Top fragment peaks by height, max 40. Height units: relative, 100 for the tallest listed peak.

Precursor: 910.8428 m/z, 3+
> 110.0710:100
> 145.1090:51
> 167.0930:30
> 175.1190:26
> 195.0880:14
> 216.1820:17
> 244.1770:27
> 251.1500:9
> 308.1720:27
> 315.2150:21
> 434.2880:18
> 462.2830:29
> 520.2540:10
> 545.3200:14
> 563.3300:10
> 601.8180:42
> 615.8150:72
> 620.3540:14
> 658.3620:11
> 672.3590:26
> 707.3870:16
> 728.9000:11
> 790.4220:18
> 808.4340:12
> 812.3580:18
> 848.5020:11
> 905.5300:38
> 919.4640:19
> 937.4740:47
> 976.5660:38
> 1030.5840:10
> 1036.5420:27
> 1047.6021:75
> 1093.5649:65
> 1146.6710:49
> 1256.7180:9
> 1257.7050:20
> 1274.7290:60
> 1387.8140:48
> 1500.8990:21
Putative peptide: (itraq4)-VAFTGSTEVGHLIQVAAGSSNLK(itraq4)R
Probability correct: 99%
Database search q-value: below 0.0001; Protein match: Aldehyde dehydrogenase, mitochondrial (Aldh2, P47738); Location: 260-283; Taxon: Mus musculus; Observed mass: 2729.507 Da; Residues the ladder does not order: S19-K23
Fragment ions: 110.0710 = imm(H) | 145.1090 = tag ion | 167.0930 = int. GH-CO | 175.1190 = y1 | 195.0880 = int. GH | 216.1820 = a1 | 244.1770 = b1 | 251.1500 = int. HL | 308.1720 = int. GHL | 315.2150 = b2 | 434.2880 = a3 | 462.2830 = b3 | 545.3200 = b4-H2O | 563.3300 = b4 | 615.8150 = b11^2+ | 620.3540 = b5 | 672.3590 = b12^2+ | 707.3870 = b6 | 728.9000 = b13^2+ | 790.4220 = b7-H2O | 808.4340 = b7 | 848.5020 = y6 | 905.5300 = y7 | 919.4640 = b8-H2O | 937.4740 = b8 | 976.5660 = y8 | 1030.5840 = y9-NH3 | 1036.5420 = b9 | 1047.6021 = y9 | 1093.5649 = b10 | 1146.6710 = y10 | 1256.7180 = y11-H2O | 1257.7050 = y11-NH3 | 1274.7290 = y11 | 1387.8140 = y12 | 1500.8990 = y13

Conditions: Sample species: Mus musculus. Digestion of the proteins employed trypsin. Run on Q Exactive.